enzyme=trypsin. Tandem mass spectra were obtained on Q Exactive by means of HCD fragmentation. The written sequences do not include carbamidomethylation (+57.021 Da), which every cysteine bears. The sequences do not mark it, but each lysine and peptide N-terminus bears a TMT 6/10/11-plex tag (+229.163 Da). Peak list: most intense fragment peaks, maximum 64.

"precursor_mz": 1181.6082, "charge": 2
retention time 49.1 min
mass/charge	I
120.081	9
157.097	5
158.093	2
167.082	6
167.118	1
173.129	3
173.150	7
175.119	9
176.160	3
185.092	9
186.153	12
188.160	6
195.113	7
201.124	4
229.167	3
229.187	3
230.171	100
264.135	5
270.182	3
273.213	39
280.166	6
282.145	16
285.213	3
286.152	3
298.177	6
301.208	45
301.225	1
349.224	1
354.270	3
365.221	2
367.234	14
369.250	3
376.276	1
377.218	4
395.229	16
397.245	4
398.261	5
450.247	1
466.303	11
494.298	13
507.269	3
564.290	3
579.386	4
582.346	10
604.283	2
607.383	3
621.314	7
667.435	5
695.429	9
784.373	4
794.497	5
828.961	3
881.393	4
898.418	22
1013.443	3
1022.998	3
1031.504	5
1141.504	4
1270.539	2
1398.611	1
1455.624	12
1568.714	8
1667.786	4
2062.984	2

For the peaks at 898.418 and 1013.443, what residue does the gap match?
The gap is 115.025, which matches aspartate (D), residue mass 115.027.

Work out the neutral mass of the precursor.
Take the m/z, subtract 1.00728, multiply what remains by 2, and you get 2361.202 Da.

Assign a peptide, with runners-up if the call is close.
APPSIVLGQEQDNYGGGFQR
ID confidence: almost certain

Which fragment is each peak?
230.171,whole tag
301.208,b1+
273.213,a1+
898.418,y8+
395.229,PPSI internal
282.145,PPS internal
494.298,PPSIV internal
1455.624,y13+
582.346,b4+
185.092,PS internal
120.081,Imm-F
175.119,y1+
695.429,b5+
1568.714,y14+
195.113,PP internal
621.314,y6+
280.166,PSI-H2O internal
167.082,PS-H2O internal
298.177,PSI internal
264.135,PPS-H2O internal
794.497,b6+
398.261,b2+
1031.504,y19++
157.097,PS-CO internal
667.435,a5+
784.373,y7+
1667.786,y15+
397.245,PSIV internal
201.124,SI internal
1141.504,y10+
881.393,y8-NH3+
564.290,y5+
607.383,PPSIVL internal
270.182,VLG internal
286.152,y2-NH3+
507.269,y4+
1013.443,y9+
173.129,SI-CO internal
1022.998,y19-NH3++
604.283,y6-NH3+
1270.539,y11+
158.093,y1-NH3+
167.118,PP-CO internal
450.247,y3+
1398.611,y12+

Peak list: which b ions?
b1, b2, b4, b5 and b6.

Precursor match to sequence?
The calculated m/z comes out at 1181.6031, for an error of +4.3 ppm.